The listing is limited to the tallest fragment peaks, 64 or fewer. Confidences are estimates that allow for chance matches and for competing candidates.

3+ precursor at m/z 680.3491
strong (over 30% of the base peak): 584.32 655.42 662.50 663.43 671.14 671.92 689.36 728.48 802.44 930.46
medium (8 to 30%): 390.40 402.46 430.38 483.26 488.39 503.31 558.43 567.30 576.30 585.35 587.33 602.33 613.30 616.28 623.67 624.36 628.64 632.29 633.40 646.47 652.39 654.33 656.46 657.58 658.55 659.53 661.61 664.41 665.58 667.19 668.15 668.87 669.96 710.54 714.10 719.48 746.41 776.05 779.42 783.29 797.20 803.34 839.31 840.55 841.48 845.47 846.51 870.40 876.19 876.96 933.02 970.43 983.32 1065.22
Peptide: HTTSWPSSVSVSQAPAQIR - high
Calculated monoisotopic mass: 2038.0232 Da
Cleavages seen: 8 of 18
Source protein: Protein alan shepard (BEMITA_LOCUS8472, A0A9P0CAQ1)
Species: Bemisia tabaci
Measured neutral mass: 2038.025 Da
Order taken from the database: H1-W5, S7-V9, S10-V11, P15-I18
Assigned peaks: 728.48 b14++; 584.32 y5; 655.42 y6; 783.29 y7; 870.40 y8; 933.02 b18++; 613.30 b5; 656.46 y6 isotope; 665.58 y13++; 714.10 y14++; 983.32 b9

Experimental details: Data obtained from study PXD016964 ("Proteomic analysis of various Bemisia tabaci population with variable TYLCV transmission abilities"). The sample originates from Bemisia tabaci. Sample conditions: material: whole adult insects; medium: cotton seedlings. Protein cleavage by trypsin. Instrument used: LTQ Orbitrap Velos. Expect fragment mass errors of up to 0.5 m/z.